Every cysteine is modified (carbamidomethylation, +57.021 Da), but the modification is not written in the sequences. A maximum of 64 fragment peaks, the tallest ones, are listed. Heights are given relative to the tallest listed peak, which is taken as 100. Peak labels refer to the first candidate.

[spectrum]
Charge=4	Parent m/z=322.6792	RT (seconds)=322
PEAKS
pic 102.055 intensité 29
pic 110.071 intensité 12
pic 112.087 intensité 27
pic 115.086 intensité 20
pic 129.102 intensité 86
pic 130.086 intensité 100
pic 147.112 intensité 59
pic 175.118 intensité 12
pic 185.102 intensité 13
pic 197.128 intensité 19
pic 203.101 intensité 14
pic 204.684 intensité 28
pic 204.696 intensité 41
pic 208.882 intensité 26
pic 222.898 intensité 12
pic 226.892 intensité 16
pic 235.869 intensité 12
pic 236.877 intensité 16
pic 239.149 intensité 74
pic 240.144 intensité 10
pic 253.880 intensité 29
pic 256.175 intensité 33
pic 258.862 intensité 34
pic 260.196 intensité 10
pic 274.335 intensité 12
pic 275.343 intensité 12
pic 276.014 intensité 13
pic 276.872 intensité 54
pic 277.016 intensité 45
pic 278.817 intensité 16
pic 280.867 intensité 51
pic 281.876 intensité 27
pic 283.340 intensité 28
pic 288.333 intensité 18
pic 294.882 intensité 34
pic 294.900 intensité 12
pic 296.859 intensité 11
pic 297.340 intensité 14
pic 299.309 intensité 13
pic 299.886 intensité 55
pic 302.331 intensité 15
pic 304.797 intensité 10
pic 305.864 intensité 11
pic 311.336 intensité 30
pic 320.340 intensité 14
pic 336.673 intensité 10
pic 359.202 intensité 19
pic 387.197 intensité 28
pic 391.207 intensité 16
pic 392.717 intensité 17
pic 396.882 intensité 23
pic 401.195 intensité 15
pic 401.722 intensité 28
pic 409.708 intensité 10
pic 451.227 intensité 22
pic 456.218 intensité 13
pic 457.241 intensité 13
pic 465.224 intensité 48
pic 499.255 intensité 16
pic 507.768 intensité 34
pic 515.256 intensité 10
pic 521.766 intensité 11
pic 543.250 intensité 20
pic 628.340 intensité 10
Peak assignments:
147.11  y(1)+
260.20  y(2)+
401.72  y(6)++
396.88  y(9)+++
256.18  b(2)+
129.10  y(1)-H2O+
130.09  y(1)-NH3+
392.72  y(6)-H2O++
457.24  y(7)-H2O++
239.15  b(2)-NH3+
387.20  RTQ(+0.98) internal
543.25  EREQ internal
102.06  imm E
112.09  imm R-NH3
Leading candidate: VRTQ(+0.98)EREQIK (prob. 0.80); VRTQEREQ(+0.98)IK (prob. 0.15)
The site of the modification is ambiguous.
Protein match: Keratin, type II cytoskeletal 79 (Krt79, Q8VED5) | Neutral mass: 1286.688 Da

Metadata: The sample comes from Mus musculus. Proteins were subjected to digestion with trypsin. Instrument = Q Exactive; fragmentation = HCD.